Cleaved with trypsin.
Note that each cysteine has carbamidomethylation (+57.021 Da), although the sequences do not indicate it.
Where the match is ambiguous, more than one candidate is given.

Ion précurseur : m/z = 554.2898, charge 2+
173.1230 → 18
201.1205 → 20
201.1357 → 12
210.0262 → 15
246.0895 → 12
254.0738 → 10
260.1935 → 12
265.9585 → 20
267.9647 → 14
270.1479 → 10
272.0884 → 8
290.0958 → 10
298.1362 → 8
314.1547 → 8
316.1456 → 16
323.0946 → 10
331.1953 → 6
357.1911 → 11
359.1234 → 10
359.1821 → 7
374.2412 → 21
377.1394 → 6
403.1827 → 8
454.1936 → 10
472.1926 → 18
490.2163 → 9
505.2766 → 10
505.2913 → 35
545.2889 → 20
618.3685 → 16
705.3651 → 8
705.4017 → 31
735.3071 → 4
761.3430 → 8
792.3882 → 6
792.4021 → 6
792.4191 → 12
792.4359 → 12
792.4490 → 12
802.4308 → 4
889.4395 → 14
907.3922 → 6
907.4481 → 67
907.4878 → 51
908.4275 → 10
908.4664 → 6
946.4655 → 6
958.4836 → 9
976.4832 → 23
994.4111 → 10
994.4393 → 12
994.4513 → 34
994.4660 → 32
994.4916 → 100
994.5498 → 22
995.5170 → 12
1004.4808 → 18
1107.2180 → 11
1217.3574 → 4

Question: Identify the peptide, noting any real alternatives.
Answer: ISDSSIMNIK (firm, 99%)

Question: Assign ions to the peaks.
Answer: 994.4916 y9 | 907.4481 y8 | 705.4017 y6 | 976.4832 y9-H2O | 374.2412 y3 | 201.1205 b2 | 545.2889 prec-H2O^2 | 316.1456 b3 | 618.3685 y5 | 889.4395 y8-H2O | 792.4359 y7 | 246.0895 int(MN) | 260.1935 y2 | 505.2766 y4 | 490.2163 b5 | 403.1827 b4 | 298.1362 b3-H2O

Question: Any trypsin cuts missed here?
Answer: There are none.

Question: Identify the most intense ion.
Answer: m/z 994.4916 is due to y9, that is, the last 9 residues (SDSSIMNIK), charge 1+.